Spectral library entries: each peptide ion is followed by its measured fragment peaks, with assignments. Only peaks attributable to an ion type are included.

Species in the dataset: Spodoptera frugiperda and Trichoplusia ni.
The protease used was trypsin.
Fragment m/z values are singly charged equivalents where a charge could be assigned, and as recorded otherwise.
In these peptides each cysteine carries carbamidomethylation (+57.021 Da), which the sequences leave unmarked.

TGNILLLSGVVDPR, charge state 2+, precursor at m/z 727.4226
Masse 158.092, Int. 1 y1-NH3
Masse 159.076, Int. 3 b2
Masse 172.072, Int. 1 internal GN
Masse 175.119, Int. 8 y1
Masse 199.180, Int. 2 internal IL-CO
Masse 200.139, Int. 2 internal NI-CO
Masse 227.175, Int. 3 internal IL
Masse 228.134, Int. 2 internal NI
Masse 245.124, Int. 1 a3
Masse 254.162, Int. 2 y2-H2O
Masse 255.145, Int. 4 y2-NH3
Masse 272.172, Int. 100 y2
Masse 273.120, Int. 18 b3
Masse 285.156, Int. 2 internal GNI
Masse 341.218, Int. 1 internal NIL
Masse 358.209, Int. 6 a4
Masse 368.192, Int. 1 b4-H2O
Masse 369.173, Int. 2 b4-NH3
Masse 386.203, Int. 8 b4
Masse 471.293, Int. 2 a5
Masse 481.277, Int. 1 b5-H2O
Masse 482.262, Int. 4 b5-NH3
Masse 499.287, Int. 4 b5
Masse 595.347, Int. 2 b6-NH3
Masse 612.372, Int. 1 b6
Masse 642.358, Int. 3 y6
Masse 729.389, Int. 7 y7
Masse 842.473, Int. 7 y8
Masse 955.558, Int. 6 y9
Masse 1068.640, Int. 5 y10
Match probability: 0.99

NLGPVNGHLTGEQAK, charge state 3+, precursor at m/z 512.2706
Masse 110.072, Int. 100 immonium H
Masse 129.102, Int. 61 y1-H2O
Masse 130.086, Int. 41 y1-NH3
Masse 147.113, Int. 54 y1
Masse 200.139, Int. 81 a2
Masse 211.107, Int. 13 b2-NH3
Masse 218.150, Int. 12 y2
Masse 228.134, Int. 22 b2
Masse 532.274, Int. 13 y5
Masse 633.318, Int. 40 y6
Masse 746.400, Int. 25 y7
Masse 883.464, Int. 9 y8
Masse 1054.529, Int. 12 y10
Match probability: 0.99

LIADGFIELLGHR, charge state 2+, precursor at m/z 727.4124
Masse 110.072, Int. 16 immonium H
Masse 120.081, Int. 52 immonium F
Masse 143.118, Int. 6 internal LG-CO
Masse 157.133, Int. 8 internal IA-CO
Masse 158.092, Int. 4 y1-NH3
Masse 171.112, Int. 11 internal LG
Masse 175.119, Int. 39 y1
Masse 185.129, Int. 8 internal IA
Masse 187.071, Int. 5 internal AD
Masse 199.180, Int. 100 a2
Masse 227.175, Int. 44 b2
Masse 243.134, Int. 5 internal IE
Masse 244.093, Int. 5 internal ADG
Masse 298.212, Int. 4 b3
Masse 300.155, Int. 6 internal IAD
Masse 312.177, Int. 5 y2
Masse 320.125, Int. 6 internal DGF
Masse 352.172, Int. 4 y3-NH3
Masse 357.178, Int. 5 internal IADG
Masse 369.200, Int. 22 y3
Masse 391.162, Int. 5 internal ADGF
Masse 482.283, Int. 11 y4
Masse 595.369, Int. 22 y5
Masse 724.409, Int. 34 y6
Masse 837.493, Int. 36 y7
Masse 984.565, Int. 11 y8
Masse 1041.583, Int. 40 y9
Masse 1156.608, Int. 30 y10
Masse 1209.627, Int. 8 y11-H2O
Masse 1227.649, Int. 83 y11
Match probability: 0.99

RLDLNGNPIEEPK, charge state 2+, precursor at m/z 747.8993
Masse 129.102, Int. 27 y1-H2O
Masse 130.086, Int. 7 y1-NH3
Masse 147.113, Int. 22 y1
Masse 183.149, Int. 10 internal PI-CO
Masse 211.144, Int. 5 internal PI
Masse 226.155, Int. 22 y2-H2O
Masse 227.139, Int. 2 y2-NH3
Masse 244.166, Int. 100 y2
Masse 270.192, Int. 2 b2
Masse 285.156, Int. 4 internal LNG
Masse 340.186, Int. 9 internal PIE
Masse 355.198, Int. 30 y3-H2O
Masse 368.195, Int. 3 b3-NH3
Masse 373.212, Int. 3 y3
Masse 383.205, Int. 2 b7-H2O²⁺
Masse 385.219, Int. 19 b3
Masse 469.231, Int. 5 internal PIEE
Masse 484.240, Int. 5 y4-H2O
Masse 498.305, Int. 4 b4
Masse 502.250, Int. 8 y4
Masse 612.348, Int. 5 b5
Masse 669.369, Int. 5 b6
Masse 712.388, Int. 6 y6
Masse 755.417, Int. 5 a7
Masse 766.385, Int. 11 b7-NH3
Masse 783.410, Int. 74 b7
Masse 863.437, Int. 3 b8-NH3
Masse 880.464, Int. 14 b8
Masse 965.553, Int. 19 a9
Masse 993.549, Int. 14 b9
Masse 1094.594, Int. 12 a10
Masse 1105.561, Int. 6 b10-NH3
Masse 1110.578, Int. 3 y10
Masse 1122.590, Int. 36 b10
Masse 1223.638, Int. 36 a11
Masse 1234.605, Int. 6 b11-NH3
Masse 1251.633, Int. 63 b11
Masse 1494.790, Int. 87 precursor
Match probability: 0.99